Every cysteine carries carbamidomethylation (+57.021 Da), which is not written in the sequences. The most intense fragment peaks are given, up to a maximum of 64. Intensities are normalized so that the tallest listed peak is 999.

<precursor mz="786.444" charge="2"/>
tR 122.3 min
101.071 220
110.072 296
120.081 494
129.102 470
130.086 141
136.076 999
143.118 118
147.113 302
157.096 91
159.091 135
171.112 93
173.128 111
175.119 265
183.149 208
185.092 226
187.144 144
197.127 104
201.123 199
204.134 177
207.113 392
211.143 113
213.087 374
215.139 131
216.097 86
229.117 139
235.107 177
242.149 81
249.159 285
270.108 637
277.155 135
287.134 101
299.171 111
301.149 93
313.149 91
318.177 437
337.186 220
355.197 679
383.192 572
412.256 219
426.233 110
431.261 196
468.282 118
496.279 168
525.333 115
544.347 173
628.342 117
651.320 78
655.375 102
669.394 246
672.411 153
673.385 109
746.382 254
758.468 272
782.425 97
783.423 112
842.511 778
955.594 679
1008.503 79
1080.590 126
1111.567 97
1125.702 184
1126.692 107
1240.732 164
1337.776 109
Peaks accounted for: 147.11 (y1), 204.13 (y2), 318.18 (y3), 431.26 (y4), 544.35 (y5), 672.41 (y6), 842.51 (y8), 955.59 (y9), 1125.70 (y11), 1240.73 (y12), 1337.78 (y13), 669.39 (y13 2+), 235.11 (b2), 129.10 (y1-H2O), 130.09 (y1-NH3), 301.15 (y3-NH3), 655.38 (y6-NH3), 207.11 (a2), 270.11 (internal-PDG), 299.17 (internal-GLQ), 383.19 (internal-PDGI), 412.26 (internal-IGLQ), 496.28 (internal-PDGII), 101.07 (Imm-Q), 136.08 (Imm-Y)
Ranking:
1. YAPDGIIGLQLINGK [0.99]
Molecular formula: C72H118N18O21
Monoisotopic mass: 1570.8719 Da
Explained intensity: 54%
Bonds covered: 11 of 14
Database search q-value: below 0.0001

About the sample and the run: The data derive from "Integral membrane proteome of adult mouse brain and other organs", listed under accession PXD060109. Sample species: Mus musculus. Conditions of this sample: genotype: wild type; material: forebrain; extract: integral membrane fraction (carbonate-extracted); time: adult. Digestion protease: trypsin.